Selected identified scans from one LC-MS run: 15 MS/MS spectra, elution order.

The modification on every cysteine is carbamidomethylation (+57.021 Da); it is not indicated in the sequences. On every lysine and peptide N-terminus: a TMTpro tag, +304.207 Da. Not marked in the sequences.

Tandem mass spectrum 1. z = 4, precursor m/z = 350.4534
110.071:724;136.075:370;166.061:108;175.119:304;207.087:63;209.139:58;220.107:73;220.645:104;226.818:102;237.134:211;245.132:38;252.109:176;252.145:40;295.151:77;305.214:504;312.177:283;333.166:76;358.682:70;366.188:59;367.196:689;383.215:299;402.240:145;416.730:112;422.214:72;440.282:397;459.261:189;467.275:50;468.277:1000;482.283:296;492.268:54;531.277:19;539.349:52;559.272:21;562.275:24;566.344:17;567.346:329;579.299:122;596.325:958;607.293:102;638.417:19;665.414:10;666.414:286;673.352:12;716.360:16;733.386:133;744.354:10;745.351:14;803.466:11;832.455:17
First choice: YVVHNVAHR
Confidence: 99%
Ion assignments: 175.119: y1, 312.177: y2, 383.215: y3, 482.283: y4, 596.325: y5, 733.386: y6, 367.196: y6^2, 245.132: y6^3, 832.455: y7, 416.730: y7^2, 468.277: b1, 567.346: b2, 666.414: b3, 803.466: b4, 402.240: b4^2, 459.261: b5^2, 295.151: y2-NH3, 366.188: y3-NH3, 579.299: y5-NH3, 716.360: y6-NH3, 358.682: y6-NH3^2, 440.282: a1, 539.349: a2, 638.417: a3, 209.139: int(VH-CO), 237.134: int(VH), 252.109: int(HN), 422.214: int(HNVA), 110.071: immonium H, 136.075: immonium Y, 305.214: whole tag

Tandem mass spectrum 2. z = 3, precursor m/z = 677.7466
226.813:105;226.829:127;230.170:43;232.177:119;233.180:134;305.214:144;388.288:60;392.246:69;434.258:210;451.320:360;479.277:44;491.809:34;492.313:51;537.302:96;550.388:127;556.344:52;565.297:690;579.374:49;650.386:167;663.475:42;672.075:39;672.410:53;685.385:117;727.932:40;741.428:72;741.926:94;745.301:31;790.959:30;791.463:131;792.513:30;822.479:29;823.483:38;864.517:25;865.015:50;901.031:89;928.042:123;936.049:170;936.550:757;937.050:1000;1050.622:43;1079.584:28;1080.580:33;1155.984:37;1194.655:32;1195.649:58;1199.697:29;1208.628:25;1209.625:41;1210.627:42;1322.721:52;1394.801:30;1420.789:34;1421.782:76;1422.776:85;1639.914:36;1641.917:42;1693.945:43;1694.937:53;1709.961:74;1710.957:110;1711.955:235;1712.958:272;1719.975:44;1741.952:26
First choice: SSAKQEELVK
Confidence: 90%
Ion assignments: 451.320: y1, 550.388: y2, 663.475: y3, 792.513: y4, 392.246: b1, 479.277: b2, 491.809: b4^2, 741.428: b8^2, 790.959: b9^2, 672.075: parent-NH3^3, 305.214: whole tag, 672.410: parent-NH3^3 M+1, 741.926: b8^2 M+1

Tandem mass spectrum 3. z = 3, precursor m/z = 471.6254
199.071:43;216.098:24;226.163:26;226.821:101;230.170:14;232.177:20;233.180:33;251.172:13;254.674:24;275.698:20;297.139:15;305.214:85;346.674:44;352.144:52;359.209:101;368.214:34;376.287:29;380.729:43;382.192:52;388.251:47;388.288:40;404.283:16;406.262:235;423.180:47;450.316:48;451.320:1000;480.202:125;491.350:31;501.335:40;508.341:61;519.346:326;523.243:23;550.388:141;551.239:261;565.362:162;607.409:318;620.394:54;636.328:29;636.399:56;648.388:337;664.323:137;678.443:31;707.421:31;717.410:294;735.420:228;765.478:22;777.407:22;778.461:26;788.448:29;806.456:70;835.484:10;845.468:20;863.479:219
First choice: TLESAGVK
Confidence: 99%
Ion assignments: 451.320: y1, 226.163: y1^2, 550.388: y2, 275.698: y2^2, 607.409: y3, 678.443: y4, 765.478: y5, 406.262: b1, 519.346: b2, 648.388: b3, 735.420: b4, 806.456: b5, 863.479: b6, 501.335: b2-H2O, 717.410: b4-H2O, 788.448: b5-H2O, 845.468: b6-H2O, 491.350: a2, 620.394: a3, 707.421: a4, 778.461: a5, 835.484: a6, 216.098: int(SAG), 305.214: whole tag

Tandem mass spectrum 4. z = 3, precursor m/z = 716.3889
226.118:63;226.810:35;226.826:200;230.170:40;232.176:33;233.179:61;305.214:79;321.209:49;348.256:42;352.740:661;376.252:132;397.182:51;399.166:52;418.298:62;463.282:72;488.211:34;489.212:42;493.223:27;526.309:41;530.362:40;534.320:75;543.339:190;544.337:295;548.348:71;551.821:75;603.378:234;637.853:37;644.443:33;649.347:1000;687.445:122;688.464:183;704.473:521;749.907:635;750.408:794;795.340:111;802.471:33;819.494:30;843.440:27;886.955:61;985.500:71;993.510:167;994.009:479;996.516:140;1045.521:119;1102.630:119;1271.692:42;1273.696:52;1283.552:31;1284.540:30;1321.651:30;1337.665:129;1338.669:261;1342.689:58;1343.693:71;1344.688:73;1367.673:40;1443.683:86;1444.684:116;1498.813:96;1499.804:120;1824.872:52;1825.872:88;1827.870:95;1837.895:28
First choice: ASADPQGNPWDPKR
Confidence: 99%
Ion assignments: 704.473: y3, 352.740: y3^2, 819.494: y4, 1102.630: y6, 551.821: y6^2, 1273.696: y8, 1498.813: y10, 749.907: y10^2, 376.252: b1, 463.282: b2, 534.320: b3, 649.347: b4, 1045.521: b8, 1443.683: b11, 687.445: y3-NH3, 802.471: y4-NH3, 348.256: a1, 226.118: int(PQ), 397.182: int(PQGN), 399.166: int(PWD), 530.362: int(PK), 305.214: whole tag, 750.408: y10^2 M+1, 1444.684: b11 M+1

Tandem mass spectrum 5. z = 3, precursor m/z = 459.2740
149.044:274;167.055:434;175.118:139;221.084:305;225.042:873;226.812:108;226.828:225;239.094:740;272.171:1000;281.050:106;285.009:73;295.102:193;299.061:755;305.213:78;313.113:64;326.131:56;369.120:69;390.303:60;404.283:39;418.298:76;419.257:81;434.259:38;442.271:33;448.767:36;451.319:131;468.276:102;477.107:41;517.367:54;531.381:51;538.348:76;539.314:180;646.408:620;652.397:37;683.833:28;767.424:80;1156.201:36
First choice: YAIDASK
Confidence: 90%
Ion assignments: 451.319: y1, 538.348: y2, 419.257: y5^2, 468.276: b1, 539.314: b2, 652.397: b3, 767.424: b4, 305.213: whole tag

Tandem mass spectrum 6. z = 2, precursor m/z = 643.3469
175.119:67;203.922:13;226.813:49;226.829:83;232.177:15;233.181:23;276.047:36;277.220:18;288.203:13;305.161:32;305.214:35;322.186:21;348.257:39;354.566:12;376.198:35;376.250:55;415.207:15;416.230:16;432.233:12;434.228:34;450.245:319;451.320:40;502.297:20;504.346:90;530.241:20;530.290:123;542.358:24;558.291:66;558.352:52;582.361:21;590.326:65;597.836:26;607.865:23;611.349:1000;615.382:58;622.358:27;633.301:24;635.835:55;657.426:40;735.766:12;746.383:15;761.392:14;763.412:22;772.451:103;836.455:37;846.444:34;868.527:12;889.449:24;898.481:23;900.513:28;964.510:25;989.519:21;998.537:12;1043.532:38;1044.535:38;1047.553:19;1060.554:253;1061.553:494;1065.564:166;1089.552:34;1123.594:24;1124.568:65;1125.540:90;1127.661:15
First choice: AM[+15.9949]VVDQFR
Confidence: 99%
Ion assignments: 175.119: y1, 322.186: y2, 450.245: y3, 763.412: y6, 376.250: b1, 622.358: b3, 836.455: b5, 964.510: b6, 305.161: y2-NH3, 432.233: y3-H2O, 746.383: y6-NH3, 846.444: y7-CH4SO, 657.426: b4-CH4SO, 772.451: b5-CH4SO, 900.513: b6-CH4SO, 348.257: a1, 611.349: parent-CH4SO^2, 305.214: whole tag

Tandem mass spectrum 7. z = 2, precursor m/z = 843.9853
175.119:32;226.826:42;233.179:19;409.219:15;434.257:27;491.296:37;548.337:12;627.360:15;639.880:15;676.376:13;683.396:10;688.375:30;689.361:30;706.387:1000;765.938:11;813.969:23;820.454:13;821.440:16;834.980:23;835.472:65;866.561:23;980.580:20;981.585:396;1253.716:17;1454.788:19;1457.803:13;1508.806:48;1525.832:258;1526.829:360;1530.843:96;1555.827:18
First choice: EKDPSLSFR
Confidence: 99%
Ion assignments: 175.119: y1, 409.219: y3, 706.387: y6, 1253.716: y8, 627.360: y8^2, 434.257: b1, 866.561: b2, 981.585: b3, 639.880: b6^2, 683.396: b7^2, 688.375: y6-H2O, 689.361: y6-NH3, 834.980: parent-H2O^2, 835.472: parent-NH3^2, 548.337: int(KD)

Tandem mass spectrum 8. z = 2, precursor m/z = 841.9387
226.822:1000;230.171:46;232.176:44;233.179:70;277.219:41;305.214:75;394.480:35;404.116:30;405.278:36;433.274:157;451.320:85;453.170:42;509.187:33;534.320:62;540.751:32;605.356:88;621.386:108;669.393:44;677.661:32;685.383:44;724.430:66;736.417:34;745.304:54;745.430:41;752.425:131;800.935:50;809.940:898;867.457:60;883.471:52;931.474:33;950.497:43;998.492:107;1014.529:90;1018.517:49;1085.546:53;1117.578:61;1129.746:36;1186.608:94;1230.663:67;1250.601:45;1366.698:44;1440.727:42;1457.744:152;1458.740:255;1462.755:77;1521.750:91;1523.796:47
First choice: QTAFMDSM[+15.9949]K
Confidence: 98%
Ion assignments: 451.320: y1, 685.383: y3, 1250.601: y8, 433.274: b1, 534.320: b2, 605.356: b3, 752.425: b4, 883.471: b5, 998.492: b6, 621.386: y3-CH4SO, 736.417: y4-CH4SO, 867.457: y5-CH4SO, 1014.529: y6-CH4SO, 1186.608: y8-CH4SO, 405.278: a1, 724.430: a4, 809.940: parent-CH4SO^2, 305.214: whole tag

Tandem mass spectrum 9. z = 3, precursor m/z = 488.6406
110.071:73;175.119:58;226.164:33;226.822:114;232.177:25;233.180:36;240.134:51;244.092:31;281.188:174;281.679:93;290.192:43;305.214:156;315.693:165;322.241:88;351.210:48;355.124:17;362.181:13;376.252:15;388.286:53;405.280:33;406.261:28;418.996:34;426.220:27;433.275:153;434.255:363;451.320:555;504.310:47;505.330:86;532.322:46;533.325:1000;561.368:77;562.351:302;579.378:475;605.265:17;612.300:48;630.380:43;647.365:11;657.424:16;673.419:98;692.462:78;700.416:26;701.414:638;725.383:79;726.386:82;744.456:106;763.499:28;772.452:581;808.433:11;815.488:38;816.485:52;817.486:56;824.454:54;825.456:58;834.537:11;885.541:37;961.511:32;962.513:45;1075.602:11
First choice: EVPAAIQK
Confidence: 99%
Ion assignments: 451.320: y1, 226.164: y1^2, 579.378: y2, 290.192: y2^2, 692.462: y3, 763.499: y4, 834.537: y5, 434.255: b1, 533.325: b2, 630.380: b3, 701.414: b4, 772.452: b5, 885.541: b6, 561.368: y2-H2O, 562.351: y2-NH3, 281.679: y2-NH3^2, 406.261: a1, 505.330: a2, 673.419: a4, 744.456: a5, 240.134: int(PAA), 305.214: whole tag
Apparently also in the isolation window: QAQDQLHVLWNHR (4+, m/z 488.02): 175.119: y1, 426.220: y3, 504.310: b2, 612.300: y4, 725.383: y5, 824.454: y6, 961.511: y7

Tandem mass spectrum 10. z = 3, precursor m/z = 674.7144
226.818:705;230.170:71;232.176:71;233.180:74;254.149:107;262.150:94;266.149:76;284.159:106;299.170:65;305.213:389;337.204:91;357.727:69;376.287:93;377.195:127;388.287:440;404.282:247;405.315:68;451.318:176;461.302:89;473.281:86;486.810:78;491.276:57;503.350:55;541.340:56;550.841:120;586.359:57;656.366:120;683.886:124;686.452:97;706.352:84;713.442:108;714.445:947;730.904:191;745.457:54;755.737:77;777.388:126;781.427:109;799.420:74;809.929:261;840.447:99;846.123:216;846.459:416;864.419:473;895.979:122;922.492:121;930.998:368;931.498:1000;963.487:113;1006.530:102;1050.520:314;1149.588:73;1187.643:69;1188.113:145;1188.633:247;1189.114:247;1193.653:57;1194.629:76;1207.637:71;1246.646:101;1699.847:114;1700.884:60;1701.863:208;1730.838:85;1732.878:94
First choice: VHDVKETVEAMR
Confidence: 90%
Ion assignments: 377.195: y3, 706.352: y6, 683.886: y9^2, 809.929: y11^2, 404.282: b1, 541.340: b2, 656.366: b3, 376.287: a1, 305.213: whole tag

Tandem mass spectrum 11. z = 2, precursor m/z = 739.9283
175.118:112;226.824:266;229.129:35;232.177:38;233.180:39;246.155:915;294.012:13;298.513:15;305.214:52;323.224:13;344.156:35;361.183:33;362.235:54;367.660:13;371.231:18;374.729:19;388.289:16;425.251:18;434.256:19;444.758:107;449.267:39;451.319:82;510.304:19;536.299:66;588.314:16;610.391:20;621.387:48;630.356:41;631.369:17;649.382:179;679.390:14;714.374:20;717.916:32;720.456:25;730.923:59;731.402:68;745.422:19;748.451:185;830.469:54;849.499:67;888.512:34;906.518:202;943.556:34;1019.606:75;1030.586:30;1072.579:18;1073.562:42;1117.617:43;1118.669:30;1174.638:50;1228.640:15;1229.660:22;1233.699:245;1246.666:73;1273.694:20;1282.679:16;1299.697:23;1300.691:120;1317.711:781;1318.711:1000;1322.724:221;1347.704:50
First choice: GSSLVTGIVDAR
Confidence: 99%
Ion assignments: 175.118: y1, 246.155: y2, 361.183: y3, 630.356: y6, 731.402: y7, 830.469: y8, 943.556: y9, 1030.586: y10, 1117.617: y11, 362.235: b1, 449.267: b2, 536.299: b3, 649.382: b4, 748.451: b5, 849.499: b6, 906.518: b7, 1019.606: b8, 1118.669: b9, 1233.699: b10, 229.129: y2-NH3, 344.156: y3-NH3, 714.374: y7-NH3, 631.369: b4-H2O, 888.512: b7-H2O, 621.387: a4, 720.456: a5, 730.923: parent-H2O^2, 371.231: int(LVTG), 305.214: whole tag

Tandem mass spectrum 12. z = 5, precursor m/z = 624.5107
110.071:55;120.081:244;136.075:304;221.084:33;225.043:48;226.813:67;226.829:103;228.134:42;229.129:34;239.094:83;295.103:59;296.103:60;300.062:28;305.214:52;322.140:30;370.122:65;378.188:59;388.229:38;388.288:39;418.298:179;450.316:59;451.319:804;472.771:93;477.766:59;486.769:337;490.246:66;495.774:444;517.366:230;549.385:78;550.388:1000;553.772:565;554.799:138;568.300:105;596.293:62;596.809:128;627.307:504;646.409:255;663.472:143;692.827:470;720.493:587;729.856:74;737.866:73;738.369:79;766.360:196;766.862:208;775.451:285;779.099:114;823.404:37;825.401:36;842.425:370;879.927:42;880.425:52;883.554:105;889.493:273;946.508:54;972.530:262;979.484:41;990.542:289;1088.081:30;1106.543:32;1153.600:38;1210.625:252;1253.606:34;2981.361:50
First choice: RGTENEDFMFLNLGPNHPSAHGAFR
Confidence: 90%
Ion assignments: 842.425: y8, 979.484: y9, 490.246: y9^2, 737.866: y14^2, 1106.543: b7, 553.772: b7^2, 1253.606: b8, 627.307: b8^2, 692.827: b9^2, 766.360: b10^2, 879.927: b12^2, 825.401: y8-NH3, 110.071: immonium H, 120.081: immonium F, 305.214: whole tag, 738.369: y14^2 M+1, 766.862: b10^2 M+1, 880.425: b12^2 M+1

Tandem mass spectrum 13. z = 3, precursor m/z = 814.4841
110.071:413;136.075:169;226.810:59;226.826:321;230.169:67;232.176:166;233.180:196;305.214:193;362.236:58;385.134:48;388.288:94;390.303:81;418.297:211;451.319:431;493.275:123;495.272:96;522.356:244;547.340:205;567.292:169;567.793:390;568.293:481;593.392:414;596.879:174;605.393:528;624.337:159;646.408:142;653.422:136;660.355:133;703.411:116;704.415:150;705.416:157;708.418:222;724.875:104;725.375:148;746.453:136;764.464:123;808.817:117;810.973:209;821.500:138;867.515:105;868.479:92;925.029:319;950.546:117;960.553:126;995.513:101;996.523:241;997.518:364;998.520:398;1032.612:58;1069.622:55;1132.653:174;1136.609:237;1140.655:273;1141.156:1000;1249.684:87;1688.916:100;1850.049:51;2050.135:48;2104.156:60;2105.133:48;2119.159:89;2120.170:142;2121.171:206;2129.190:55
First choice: LEVNKLGEELDAAK
Confidence: 99%
Ion assignments: 451.319: y1, 522.356: y2, 593.392: y3, 708.418: y4, 821.500: y5, 950.546: y6, 1136.609: y8, 1249.684: y9, 418.297: b1, 547.340: b2, 646.408: b3, 596.879: b5^2, 653.422: b6^2, 746.453: b8^2, 810.973: b9^2, 867.515: b10^2, 925.029: b11^2, 960.553: b12^2, 390.303: a1, 305.214: whole tag

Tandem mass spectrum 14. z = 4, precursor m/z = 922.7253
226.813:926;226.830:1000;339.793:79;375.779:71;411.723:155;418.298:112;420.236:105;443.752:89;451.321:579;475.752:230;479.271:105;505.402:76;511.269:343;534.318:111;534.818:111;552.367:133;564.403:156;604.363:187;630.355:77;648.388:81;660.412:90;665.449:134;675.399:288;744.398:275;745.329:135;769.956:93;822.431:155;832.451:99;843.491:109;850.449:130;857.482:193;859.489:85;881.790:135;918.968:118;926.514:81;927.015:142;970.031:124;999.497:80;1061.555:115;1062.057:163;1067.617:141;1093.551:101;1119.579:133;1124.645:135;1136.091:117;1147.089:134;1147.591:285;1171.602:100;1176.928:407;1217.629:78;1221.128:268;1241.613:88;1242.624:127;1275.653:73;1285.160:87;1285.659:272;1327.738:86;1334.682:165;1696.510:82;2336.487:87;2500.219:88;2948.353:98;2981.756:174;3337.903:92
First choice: LGEAM[+15.9949]QAVQFGNPAERNDIAMGPLINAAALER
Confidence: 90%
Ion assignments: 630.355: y6, 744.398: y7, 857.482: y8, 1067.617: y10, 534.318: y10^2, 1124.645: y11, 1061.555: y20^2, 1147.089: y22^2, 418.298: b1, 604.363: b3, 675.399: b4, 822.431: b5, 420.236: y8-H2O^2, 1275.653: y24-H2O^2, 534.818: y10^2 M+1, 1062.057: y20^2 M+1, 1147.591: y22^2 M+1

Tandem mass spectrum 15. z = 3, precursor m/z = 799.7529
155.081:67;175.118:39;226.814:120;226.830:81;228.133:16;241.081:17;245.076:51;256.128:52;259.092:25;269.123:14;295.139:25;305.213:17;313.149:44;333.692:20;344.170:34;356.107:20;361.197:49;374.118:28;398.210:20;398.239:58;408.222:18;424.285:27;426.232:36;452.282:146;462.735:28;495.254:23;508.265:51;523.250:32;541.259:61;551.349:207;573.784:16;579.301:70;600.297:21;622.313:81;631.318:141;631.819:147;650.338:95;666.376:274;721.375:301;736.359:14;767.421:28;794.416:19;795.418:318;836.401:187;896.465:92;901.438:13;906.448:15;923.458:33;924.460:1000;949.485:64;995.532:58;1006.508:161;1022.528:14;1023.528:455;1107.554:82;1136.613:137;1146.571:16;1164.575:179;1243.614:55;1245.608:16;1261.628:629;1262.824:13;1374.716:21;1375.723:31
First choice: FVDEEVLPGTGLDAAAFWR
Confidence: 99%
Ion assignments: 175.118: y1, 361.197: y2, 508.265: y3, 579.301: y4, 650.338: y5, 721.375: y6, 836.401: y7, 949.485: y8, 1006.508: y9, 1107.554: y10, 1164.575: y11, 1261.628: y12, 631.318: y12^2, 1374.716: y13, 452.282: b1, 551.349: b2, 666.376: b3, 795.418: b4, 924.460: b5, 1023.528: b6, 1136.613: b7, 344.170: y2-NH3, 1146.571: y11-H2O, 573.784: y11-H2O^2, 1243.614: y12-H2O, 622.313: y12-H2O^2, 906.448: b5-H2O, 424.285: a1, 767.421: a4, 896.465: a5, 995.532: a6, 155.081: int(PG), 241.081: int(EE-H2O), 245.076: int(DE), 256.128: int(PGT), 259.092: int(EE), 313.149: int(PGTG), 356.107: int(DEE-H2O), 374.118: int(DEE), 426.232: int(PGTGL), 541.259: int(PGTGLD), 305.213: whole tag, 631.819: y12^2 M+1, 1375.723: y13 M+1

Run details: Proteolysis was carried out with trypsin. Instrument: Orbitrap Fusion Lumos.